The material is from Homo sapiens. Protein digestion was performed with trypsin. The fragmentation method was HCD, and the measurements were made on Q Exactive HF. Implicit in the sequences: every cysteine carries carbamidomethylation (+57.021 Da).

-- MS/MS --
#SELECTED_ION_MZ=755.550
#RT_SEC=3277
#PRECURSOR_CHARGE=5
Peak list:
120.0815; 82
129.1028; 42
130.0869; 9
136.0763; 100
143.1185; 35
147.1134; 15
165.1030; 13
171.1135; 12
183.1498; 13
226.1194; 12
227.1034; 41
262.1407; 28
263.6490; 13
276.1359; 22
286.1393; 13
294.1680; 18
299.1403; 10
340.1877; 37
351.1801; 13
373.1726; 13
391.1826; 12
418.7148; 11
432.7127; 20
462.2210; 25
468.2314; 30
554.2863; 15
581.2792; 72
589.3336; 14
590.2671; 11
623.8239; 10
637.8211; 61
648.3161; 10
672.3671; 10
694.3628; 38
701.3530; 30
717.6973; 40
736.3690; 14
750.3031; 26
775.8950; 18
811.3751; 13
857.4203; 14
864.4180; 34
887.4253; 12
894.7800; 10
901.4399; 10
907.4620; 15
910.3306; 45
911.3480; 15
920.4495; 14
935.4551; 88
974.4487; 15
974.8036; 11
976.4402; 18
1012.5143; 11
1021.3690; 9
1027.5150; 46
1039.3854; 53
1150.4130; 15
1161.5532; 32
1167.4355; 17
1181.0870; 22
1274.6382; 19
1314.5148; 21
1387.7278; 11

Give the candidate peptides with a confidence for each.
RHPYFYAPELLYYANKYNGVFQECCQAEDK
Probability correct: 99%

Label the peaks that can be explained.
- 136.0763: imm(Y)
- 935.4551: b7+
- 120.0815: imm(F)
- 581.2792: b9++
- 637.8211: b10++
- 1039.3854: y8+
- 129.1028: y1-H2O+
- 227.1034: int. PE
- 694.3628: b11++
- 340.1877: int. PEL
- 864.4180: b6+
- 1161.5532: b9+
- 701.3530: b5+
- 468.2314: b7++
- 262.1407: y2+
- 462.2210: y4+
- 1181.0870: b19++
- 276.1359: int. FQ
- 1314.5148: y10+
- 432.7127: b6++
- 1274.6382: b10+
- 294.1680: b2+
- 775.8950: b12++
- 1167.4355: y9+
- 1150.4130: y9-NH3+
- 554.2863: b4+
- 147.1134: y1+
- 907.4620: a7+
- 857.4203: b13++
- 373.1726: y3-H2O+
- 351.1801: b5++
- 391.1826: y3+
- 1387.7278: b11+
- 1021.3690: y8-H2O+
- 130.0869: y1-NH3+

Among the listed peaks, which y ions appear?
y1, y2, y3, y4, y8, y9 and y10.

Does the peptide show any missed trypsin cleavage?
Total missed: 2 (after R1 and K16).